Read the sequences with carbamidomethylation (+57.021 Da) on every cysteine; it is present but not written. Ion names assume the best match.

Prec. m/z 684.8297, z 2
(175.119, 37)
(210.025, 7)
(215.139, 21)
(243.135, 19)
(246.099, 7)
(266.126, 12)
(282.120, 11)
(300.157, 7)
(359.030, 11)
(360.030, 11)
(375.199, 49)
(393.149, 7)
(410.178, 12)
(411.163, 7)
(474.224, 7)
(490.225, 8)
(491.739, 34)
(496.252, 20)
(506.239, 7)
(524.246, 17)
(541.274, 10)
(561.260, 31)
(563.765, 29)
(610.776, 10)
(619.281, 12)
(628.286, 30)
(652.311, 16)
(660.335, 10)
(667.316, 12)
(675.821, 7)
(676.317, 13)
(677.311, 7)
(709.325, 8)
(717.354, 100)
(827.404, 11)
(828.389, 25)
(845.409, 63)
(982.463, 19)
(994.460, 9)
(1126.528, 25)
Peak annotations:
y1	175.12
y3	375.20
y4	490.23
y5	561.26
y6	660.34
y7	717.35
y8	845.41
y9	982.46
y9(2+)	491.74
y11	1126.53
y11(2+)	563.77
y12(2+)	628.29
b2	243.14
b3	300.16
b5	524.25
b6	652.31
b7	709.33
b10	994.46
y8-18	827.40
y8-17	828.39
y12-18(2+)	619.28
b5-18	506.24
a2	215.14
a5	496.25
parent-18(2+)	675.82
parent-17(2+)	676.32
internal-HQ	266.13
internal-GSH	282.12
internal-GSHQ	410.18
internal-EGSH	411.16
Best match: IEGSHQGVADAER, probability 99%
Elemental formula: C55H89N19O22; Protein's organism: Bombyx mori; Precursor neutral mass: 1367.645 Da

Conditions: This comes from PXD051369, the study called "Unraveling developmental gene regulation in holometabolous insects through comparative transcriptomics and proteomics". The specimen is from Bombyx mori. Recorded for this sample: material: whole animal; time: egg, freshly laid (white); stage: egg. Protease: trypsin. Peptides were fragmented with HCD and the spectra were recorded on Orbitrap Exploris 480.